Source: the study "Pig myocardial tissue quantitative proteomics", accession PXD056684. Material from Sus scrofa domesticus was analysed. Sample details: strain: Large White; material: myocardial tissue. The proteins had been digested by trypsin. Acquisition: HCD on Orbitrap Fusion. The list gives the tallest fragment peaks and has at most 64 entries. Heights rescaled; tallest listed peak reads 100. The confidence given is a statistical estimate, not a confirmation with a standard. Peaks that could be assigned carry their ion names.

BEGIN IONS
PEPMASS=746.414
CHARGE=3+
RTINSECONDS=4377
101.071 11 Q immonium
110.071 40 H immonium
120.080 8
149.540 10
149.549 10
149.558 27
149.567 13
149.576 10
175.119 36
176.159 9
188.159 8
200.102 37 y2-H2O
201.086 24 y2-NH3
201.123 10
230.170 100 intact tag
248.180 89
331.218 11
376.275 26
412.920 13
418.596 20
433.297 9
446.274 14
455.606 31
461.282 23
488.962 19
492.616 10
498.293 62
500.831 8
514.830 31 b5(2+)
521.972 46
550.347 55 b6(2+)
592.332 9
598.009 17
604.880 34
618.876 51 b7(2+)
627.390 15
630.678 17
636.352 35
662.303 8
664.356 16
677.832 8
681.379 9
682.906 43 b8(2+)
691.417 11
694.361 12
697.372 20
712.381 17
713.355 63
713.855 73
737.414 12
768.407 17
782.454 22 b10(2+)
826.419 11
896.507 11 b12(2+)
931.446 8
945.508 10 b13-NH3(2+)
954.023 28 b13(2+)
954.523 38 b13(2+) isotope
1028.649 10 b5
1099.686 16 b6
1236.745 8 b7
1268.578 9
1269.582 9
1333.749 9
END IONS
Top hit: [TMT6plex]-K[TMT6plex]ALQEAHQQALDDLQA 0.80 or anything else 0.20